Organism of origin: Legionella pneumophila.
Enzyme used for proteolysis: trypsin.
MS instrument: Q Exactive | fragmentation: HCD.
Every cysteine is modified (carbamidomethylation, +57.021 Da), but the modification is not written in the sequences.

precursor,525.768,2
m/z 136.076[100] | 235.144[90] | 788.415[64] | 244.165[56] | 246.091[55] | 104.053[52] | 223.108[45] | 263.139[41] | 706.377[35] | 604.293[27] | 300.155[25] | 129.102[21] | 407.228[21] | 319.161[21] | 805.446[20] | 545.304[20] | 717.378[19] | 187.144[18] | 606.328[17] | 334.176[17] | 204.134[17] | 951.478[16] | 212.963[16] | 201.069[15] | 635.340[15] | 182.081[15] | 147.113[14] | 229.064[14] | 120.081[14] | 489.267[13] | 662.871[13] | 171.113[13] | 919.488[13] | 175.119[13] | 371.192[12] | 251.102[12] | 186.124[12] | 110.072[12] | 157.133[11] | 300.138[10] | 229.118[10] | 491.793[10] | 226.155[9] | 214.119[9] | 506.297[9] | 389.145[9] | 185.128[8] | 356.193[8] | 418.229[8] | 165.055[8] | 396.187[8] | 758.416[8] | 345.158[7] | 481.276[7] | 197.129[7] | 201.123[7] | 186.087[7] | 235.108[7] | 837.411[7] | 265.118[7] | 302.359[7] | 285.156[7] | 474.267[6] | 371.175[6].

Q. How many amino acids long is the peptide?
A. 9 amino acid residues.

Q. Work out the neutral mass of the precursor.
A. Computed: 1049.521 Da. Method: (m/z − 1.00728) × 2.

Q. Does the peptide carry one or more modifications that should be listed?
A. None to report.

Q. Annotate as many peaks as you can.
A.
- 147.113: y1 +K
- 244.165: y2 +P
- 407.228: y3 +Y
- 506.297: y4 +V
- 635.340: y5 +E
- 706.377: y6 +A
- 805.446: y7 +V
- 919.488: y8 +N
- 246.091: b2 +MN
- 345.158: b3 +V
- 129.102: y1-H2O
- 226.155: y2-H2O
- 489.267: y4-NH3
- 788.415: y7-NH3
- 229.064: b2-NH3
- 171.113: VA internal
- 186.124: NV-CO internal
- 201.123: EV-CO internal
- 214.119: NV internal
- 229.118: EV internal
- 235.144: VY-CO internal
- 263.139: VY internal
- 285.156: NVA internal
- 300.155: VAE internal
- 104.053: immonium M
- 136.076: immonium Y

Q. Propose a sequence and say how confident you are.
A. MNVAEVYPK, firm

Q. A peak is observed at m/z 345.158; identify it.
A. The annotation at m/z 345.158 is b3, which stands for the first 3 residues (MNV), charge 1+.